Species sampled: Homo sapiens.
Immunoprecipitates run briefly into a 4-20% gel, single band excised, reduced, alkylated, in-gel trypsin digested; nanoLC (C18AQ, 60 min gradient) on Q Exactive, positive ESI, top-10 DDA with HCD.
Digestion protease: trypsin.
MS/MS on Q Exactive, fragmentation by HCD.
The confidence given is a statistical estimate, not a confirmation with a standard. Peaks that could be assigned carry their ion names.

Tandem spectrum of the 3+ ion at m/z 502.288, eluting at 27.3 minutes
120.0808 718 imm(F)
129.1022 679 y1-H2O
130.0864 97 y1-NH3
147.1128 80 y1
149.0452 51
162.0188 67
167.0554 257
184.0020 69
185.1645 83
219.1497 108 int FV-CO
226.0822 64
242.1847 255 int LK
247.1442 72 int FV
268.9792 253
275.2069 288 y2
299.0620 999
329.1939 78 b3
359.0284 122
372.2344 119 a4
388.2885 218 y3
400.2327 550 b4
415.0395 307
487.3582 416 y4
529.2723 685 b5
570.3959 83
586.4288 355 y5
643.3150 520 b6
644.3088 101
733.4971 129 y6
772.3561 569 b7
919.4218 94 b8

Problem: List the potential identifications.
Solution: RTAAENEFVVLKK (confidence 99%)

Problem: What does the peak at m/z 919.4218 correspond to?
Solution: The peak at m/z 919.4218 is b8: the first 8 residues (RTAAENEF), charge 1+.

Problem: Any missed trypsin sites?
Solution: The peptide has 2, after R1 and K12.